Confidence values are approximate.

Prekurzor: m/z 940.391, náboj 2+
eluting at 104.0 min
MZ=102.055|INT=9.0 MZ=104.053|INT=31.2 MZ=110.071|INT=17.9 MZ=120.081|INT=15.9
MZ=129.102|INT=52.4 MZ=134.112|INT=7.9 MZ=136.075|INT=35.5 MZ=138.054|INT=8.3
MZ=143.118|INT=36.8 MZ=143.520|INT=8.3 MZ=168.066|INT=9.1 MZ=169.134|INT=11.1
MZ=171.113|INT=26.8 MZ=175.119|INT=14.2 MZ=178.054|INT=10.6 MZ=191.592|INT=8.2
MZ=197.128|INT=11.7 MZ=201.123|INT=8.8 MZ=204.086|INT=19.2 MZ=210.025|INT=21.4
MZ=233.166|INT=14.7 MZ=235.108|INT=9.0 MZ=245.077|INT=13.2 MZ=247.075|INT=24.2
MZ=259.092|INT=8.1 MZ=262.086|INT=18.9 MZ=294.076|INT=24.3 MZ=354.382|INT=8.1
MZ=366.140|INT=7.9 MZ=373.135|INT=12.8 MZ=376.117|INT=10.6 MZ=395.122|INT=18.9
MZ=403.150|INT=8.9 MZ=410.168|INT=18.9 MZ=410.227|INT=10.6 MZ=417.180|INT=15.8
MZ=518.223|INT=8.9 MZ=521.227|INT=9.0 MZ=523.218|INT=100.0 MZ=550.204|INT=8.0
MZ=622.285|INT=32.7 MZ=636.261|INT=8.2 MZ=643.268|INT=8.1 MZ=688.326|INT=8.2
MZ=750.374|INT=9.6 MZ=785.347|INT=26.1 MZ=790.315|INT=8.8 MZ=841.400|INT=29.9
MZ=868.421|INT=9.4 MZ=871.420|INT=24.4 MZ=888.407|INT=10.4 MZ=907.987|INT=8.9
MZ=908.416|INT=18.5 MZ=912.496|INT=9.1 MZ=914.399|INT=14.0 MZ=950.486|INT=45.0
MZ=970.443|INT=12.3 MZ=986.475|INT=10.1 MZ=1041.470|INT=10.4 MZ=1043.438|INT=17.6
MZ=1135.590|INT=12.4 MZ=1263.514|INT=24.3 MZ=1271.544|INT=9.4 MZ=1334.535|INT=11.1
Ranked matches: {"GLMDEAGYEEYVKTC(+57.02)D": "99%"}
PTMs: carbamidomethylation on C15 | Formula: C79H118N18O31S2 | Calculated mass: 1878.7652 Da | Share of listed intensity explained: 41% | Bonds covered: 10 of 15 | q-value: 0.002 | Measured neutral mass: 1878.767 Da | Specificity: one end was not made by the enzyme | Order not fixed by the main ion series: G1-L2, M3-D4, E5-A6, G7-Y8, C15-D16
Labelled peaks:
ion	m/z
y4	523.218
a2	143.118
immonium Y	136.075
y5	622.285
immonium M	104.053
b2	171.113
y6	785.347
y10	1263.514
y2	294.076
y3	395.122
y8	1043.438
b4	417.180
y7	914.399
internal DEAG	373.135
internal MDE	376.117
immonium E	102.055
internal EEYV	521.227

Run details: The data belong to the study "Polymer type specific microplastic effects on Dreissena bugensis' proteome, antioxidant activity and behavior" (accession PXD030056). Organism: Dreissena rostriformis bugensis. Quagga mussels (Dreissena bugensis) were exposed for nine days to microplastic particles of polyamide, polyethylene terephthalate, polystyrene or polylactic acid, or to ground mussel shell as a natural particle control. Behaviour, antioxidant enzyme activity and the digestive gland proteome were compared between exposure groups. Experimental condition: material: digestive gland. The digestion used trypsin. Recorded on Q Exactive HF-X.